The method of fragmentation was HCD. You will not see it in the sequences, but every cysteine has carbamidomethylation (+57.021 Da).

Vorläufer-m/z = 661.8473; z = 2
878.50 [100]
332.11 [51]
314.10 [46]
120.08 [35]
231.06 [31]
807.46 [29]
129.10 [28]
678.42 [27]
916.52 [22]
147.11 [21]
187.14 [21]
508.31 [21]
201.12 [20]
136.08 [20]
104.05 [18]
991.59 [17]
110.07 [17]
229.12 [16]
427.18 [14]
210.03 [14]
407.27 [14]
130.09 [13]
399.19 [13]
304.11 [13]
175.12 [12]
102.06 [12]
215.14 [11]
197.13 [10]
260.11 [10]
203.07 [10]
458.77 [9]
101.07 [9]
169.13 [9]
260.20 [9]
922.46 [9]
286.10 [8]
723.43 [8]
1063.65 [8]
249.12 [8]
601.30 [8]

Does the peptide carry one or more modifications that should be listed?
No modification to report.

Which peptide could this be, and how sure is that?
DDTIAEGITFIK
Confidence: 99%

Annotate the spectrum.
immonium E = 102.06; immonium F = 120.08; y1-H2O = 129.10; y1-NH3 = 130.09; y1 = 147.11; int. TI-CO = 187.14; int. TI-H2O = 197.13; a2 = 203.07; int. TI = 215.14; b2 = 231.06; int. TF = 249.12; y2 = 260.20; a3 = 304.11; b3-H2O = 314.10; b3 = 332.11; y3 = 407.27; b4-H2O = 427.18; y4 = 508.31; y6 = 678.42; y7 = 807.46; y8 = 878.50; y9 = 991.59

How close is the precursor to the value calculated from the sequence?
m/z calculated: 661.8456. Resulting error: +2.6 ppm.